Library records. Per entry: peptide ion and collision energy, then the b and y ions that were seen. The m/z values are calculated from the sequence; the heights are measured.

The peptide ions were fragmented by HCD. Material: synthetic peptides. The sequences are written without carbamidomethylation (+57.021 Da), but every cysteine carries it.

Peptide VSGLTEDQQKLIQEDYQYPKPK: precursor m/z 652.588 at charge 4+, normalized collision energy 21
* (187.108, 33) <b2>
* (244.166, 5) <y2>
* (357.213, 6) <b4>
* (462.253, 5) <y7++>
* (469.313, 6) <y4>
* (600.317, 6) <b11++>
* (648.317, 76) <y10++>
* (674.349, 9) <y16+++>
* (717.364, 13) <y17+++>
* (751.046, 63) <y18+++>
* (788.729, 27) <b20+++>
* (788.741, 27) <y19+++>
* (807.748, 100) <y20+++>
* (836.759, 73) <y21+++>
* (842.923, 10) <b15++>

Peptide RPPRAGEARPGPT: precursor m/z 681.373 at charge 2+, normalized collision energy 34
* (217.118, 12) <y2>
* (254.161, 7) <b2>
* (274.140, 2) <y3>
* (371.193, 23) <y4>
* (382.712, 5) <b7++>
* (496.281, 36) <b9++>
* (506.270, 4) <y10++>
* (507.315, 5) <b4>
* (554.797, 5) <y11++>
* (573.318, 5) <b11++>
* (598.331, 46) <y6>
* (603.323, 100) <y12++>
* (621.844, 8) <b12++>
* (635.374, 7) <b6>
* (764.416, 17) <b7>
* (855.432, 10) <y9>
* (1108.586, 6) <y11>
* (1205.639, 7) <y12>

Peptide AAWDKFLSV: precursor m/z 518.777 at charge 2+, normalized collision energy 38
* (118.086, 67) <y1>
* (143.081, 48) <b2>
* (205.118, 100) <y2>
* (318.202, 3) <y3>
* (329.161, 9) <b3>
* (444.188, 13) <b4>
* (465.271, 4) <y4>
* (572.283, 6) <b5>
* (593.366, 16) <y5>
* (708.393, 31) <y6>
* (719.351, 31) <b6>
* (832.435, 9) <b7>
* (894.472, 6) <y7>

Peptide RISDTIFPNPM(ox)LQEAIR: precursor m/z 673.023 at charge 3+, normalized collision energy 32
* (175.119, 27) <y1>
* (288.203, 5) <y2>
* (359.240, 8) <y3>
* (438.734, 4) <y7++>
* (472.251, 15) <b4>
* (487.260, 100) <y8++>
* (488.283, 16) <y4>
* (544.282, 6) <y9++>
* (573.299, 24) <b5>
* (592.808, 15) <y10++>
* (616.341, 45) <y5>
* (666.342, 7) <y11++>
* (686.383, 69) <b6>
* (729.425, 45) <y6>
* (833.452, 100) <b7>
* (865.433, 5) <b15++>
* (876.461, 12) <y7>
* (973.514, 54) <y8>
* (1044.547, 50) <b9>
* (1087.556, 8) <y9>
* (1184.609, 12) <y10>

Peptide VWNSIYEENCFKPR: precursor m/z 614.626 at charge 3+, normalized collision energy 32
* (175.119, 10) <y1>
* (272.172, 87) <y2>
* (274.171, 1) <y4++>
* (286.155, 76) <b2>
* (354.187, 1) <y5++>
* (400.198, 12) <b3>
* (400.267, 26) <y3>
* (411.208, 8) <y6++>
* (475.729, 13) <y7++>
* (487.230, 7) <b4>
* (540.251, 23) <y8++>
* (547.335, 18) <y4>
* (621.782, 100) <y9++>
* (678.324, 37) <y10++>
* (707.366, 18) <y5>
* (721.840, 45) <y11++>
* (778.862, 75) <y12++>
* (821.409, 35) <y6>
* (871.901, 15) <y13++>
* (950.451, 47) <y7>
* (1079.494, 52) <y8>
* (1242.557, 80) <y9>
* (1355.641, 7) <y10>
* (1442.673, 5) <y11>